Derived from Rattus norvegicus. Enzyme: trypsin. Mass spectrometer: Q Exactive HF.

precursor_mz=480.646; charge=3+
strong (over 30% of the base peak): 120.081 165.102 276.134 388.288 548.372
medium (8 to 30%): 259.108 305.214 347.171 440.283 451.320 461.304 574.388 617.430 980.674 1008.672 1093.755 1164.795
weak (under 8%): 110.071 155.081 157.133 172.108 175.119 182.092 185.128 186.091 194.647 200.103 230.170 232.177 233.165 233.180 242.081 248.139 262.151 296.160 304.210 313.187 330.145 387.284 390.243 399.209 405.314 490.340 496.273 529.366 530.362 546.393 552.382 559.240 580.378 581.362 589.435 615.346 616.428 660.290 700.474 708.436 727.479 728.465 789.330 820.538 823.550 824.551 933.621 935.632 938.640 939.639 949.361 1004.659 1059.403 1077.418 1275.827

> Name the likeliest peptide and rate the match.
FQALK(+304.21)PK(+304.21)
Posterior probability: 0.98

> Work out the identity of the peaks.
y1 451.320 | y2 548.372 | y3 980.674 | y4 1093.755 | y5 1164.795 | b2 276.134 | b3 347.171 | y2-H2O 530.362 | y5-NH3++ 574.388 | y6-NH3 1275.827 | b2-NH3 259.108 | b3-NH3 330.145 | a2 248.139 | internal AL-CO 157.133 | internal QA-CO 172.108 | internal AL 185.128 | internal QA 200.103 | internal QAL 313.187 | internal LK(+304.21) 546.393 | internal ALK(+304.21) 617.430 | imm F 120.081 | whole tag 305.214

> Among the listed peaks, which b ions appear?
b2 and b3.

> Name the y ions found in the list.
y1, y2, y3, y4 and y5.

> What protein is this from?
EH domain-containing protein 1 (Ehd1, Q641Z6), residues 371 to 377.

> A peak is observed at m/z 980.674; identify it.
At m/z 980.674: y3, corresponding to the last 3 residues (KPK), charge 1+.